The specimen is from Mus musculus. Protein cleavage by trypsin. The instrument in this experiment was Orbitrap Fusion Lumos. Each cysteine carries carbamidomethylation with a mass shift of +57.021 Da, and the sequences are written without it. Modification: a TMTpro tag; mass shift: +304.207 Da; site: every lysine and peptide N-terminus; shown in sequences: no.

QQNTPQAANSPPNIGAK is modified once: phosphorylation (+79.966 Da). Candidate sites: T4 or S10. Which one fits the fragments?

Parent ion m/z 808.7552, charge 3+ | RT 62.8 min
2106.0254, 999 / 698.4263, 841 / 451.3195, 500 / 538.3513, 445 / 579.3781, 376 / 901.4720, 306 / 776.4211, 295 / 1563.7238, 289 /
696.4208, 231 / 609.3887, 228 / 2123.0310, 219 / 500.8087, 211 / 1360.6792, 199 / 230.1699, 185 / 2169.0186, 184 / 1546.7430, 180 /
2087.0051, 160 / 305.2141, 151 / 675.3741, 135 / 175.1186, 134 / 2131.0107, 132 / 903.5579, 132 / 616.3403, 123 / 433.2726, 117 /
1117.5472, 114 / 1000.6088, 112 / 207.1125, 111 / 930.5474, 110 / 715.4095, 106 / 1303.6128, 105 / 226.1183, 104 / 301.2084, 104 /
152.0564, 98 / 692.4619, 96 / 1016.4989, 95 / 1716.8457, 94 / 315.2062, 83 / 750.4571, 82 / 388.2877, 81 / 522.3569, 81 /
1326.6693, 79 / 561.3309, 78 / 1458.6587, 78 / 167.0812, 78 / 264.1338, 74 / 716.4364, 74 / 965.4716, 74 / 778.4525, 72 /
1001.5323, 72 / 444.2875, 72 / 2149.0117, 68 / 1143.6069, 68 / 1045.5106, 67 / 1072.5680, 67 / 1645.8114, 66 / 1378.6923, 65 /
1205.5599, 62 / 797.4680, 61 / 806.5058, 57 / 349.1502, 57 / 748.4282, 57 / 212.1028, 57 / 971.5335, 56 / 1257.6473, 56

The signal assigned to b6 at 1001.5323, b7 at 1072.5680 and b8 at 1143.6069 is compatible with S10 and not with T4. The modified residue is S10: QQNTPQAANS(+79.97)PPNIGAK.

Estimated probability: 99%
Peak annotations: 305.2141 [intact tag], 433.2726 [b1], 451.3195 [y1], 500.8087 [y7^2+], 522.3569 [y2], 561.3309 [b2], 579.3781 [y3], 675.3741 [b3], 692.4619 [y4], 748.4282 [a4], 776.4211 [b4], 806.5058 [y5], 903.5579 [y6], 1000.6088 [y7], 1001.5323 [b6], 1072.5680 [b7], 1143.6069 [b8], 1257.6473 [b9], 1326.6693 [b10-H3PO4]